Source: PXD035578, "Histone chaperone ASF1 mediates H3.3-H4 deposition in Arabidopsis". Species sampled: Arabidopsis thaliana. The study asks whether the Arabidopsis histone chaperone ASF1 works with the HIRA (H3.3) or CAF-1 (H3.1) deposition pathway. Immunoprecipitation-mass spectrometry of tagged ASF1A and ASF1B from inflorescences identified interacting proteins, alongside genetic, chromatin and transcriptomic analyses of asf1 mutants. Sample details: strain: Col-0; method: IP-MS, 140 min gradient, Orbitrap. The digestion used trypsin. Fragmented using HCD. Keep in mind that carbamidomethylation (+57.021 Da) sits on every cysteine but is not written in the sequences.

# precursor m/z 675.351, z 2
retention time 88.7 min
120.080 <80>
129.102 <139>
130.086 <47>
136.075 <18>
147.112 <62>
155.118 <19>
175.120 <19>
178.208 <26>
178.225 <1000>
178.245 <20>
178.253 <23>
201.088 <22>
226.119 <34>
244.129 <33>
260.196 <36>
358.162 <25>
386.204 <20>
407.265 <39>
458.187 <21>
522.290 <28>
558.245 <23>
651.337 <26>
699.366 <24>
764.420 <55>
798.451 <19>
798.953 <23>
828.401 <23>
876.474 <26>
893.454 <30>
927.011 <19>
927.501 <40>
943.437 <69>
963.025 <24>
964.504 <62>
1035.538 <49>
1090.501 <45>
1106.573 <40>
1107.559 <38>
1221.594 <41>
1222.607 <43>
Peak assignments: 147.11 y1 +K, 260.20 y2 +I, 407.27 y3 +F, 522.29 y4 +D, 651.34 y5 +E, 764.42 y6 +L, 893.45 y7 +E, 964.50 y8 +A, 1035.54 y9 +A, 1106.57 y10 +A, 1221.59 y11 +D, 244.13 b2 +KD, 386.20 b4 +AA, 699.37 b7 +AEL, 828.40 b8 +E, 943.44 b9 +D, 1090.50 b10 +F, 129.10 y1-18, 130.09 y1-17, 226.12 b2-18, 358.16 internal LED, 120.08 F immonium, 1222.61 y11 M+1
ID: KDAAAELEDFIK (firm, 99%)
PTMs: none; Calculated mass: 1348.6874 Da; Explained intensity: 43%; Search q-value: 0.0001; Measured neutral mass: 1348.687 Da; Residues whose order the peaks leave open: none